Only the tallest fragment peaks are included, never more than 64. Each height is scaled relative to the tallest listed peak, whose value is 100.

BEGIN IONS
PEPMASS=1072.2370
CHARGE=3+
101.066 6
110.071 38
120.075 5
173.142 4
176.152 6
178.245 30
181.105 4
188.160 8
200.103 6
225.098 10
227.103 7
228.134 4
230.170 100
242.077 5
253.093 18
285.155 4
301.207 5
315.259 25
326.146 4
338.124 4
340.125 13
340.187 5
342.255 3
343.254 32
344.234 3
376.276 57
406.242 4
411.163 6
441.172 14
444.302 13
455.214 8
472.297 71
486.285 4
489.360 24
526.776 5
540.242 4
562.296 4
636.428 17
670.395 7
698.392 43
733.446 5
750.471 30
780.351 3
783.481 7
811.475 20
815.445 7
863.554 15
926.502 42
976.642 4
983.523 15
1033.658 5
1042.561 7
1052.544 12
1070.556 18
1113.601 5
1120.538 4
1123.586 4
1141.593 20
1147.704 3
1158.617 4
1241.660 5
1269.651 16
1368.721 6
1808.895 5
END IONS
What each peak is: {"110.071": "immonium H", "200.103": "int AQ", "225.098": "int SH", "227.103": "int EP", "228.134": "int QV", "230.170": "whole tag", "253.093": "int HD", "285.155": "int NGL", "315.259": "a1", "326.146": "int TSH", "340.125": "int SHD", "340.187": "int PEL", "343.254": "b1", "376.276": "y1", "411.163": "int SHDA", "441.172": "int TSHD", "444.302": "a2", "455.214": "int PELD", "472.297": "b2", "489.360": "y2", "636.428": "y3", "670.395": "a4", "698.392": "b4", "733.446": "y4-17", "750.471": "y4", "783.481": "a5", "811.475": "b5", "863.554": "y5", "926.502": "b6", "976.642": "y6", "983.523": "b7", "1033.658": "y7", "1042.561": "a8", "1052.544": "b8-18", "1070.556": "b8", "1113.601": "a9", "1123.586": "b9-18", "1141.593": "b9", "1147.704": "y8", "1241.660": "a10", "1269.651": "b10", "1368.721": "b11", "1808.895": "b15"}
Matches:
- (+229.16)-IEPELDGSAQVTSHDASTNGLINFIK(+229.16) (99%)
Precursor error: -1.0 ppm
Share of listed intensity explained: 86%
Backbone bonds with an ion: 19 of 25
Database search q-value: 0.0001
Source protein: Glucose-6-phosphate isomerase (GPI, P06744)
Taxon: Homo sapiens
Precursor neutral mass: 3213.689 Da

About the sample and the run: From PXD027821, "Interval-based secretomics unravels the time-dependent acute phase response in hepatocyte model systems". The sample was prepared from Homo sapiens. The protease here was trypsin. The instrument was Q Exactive.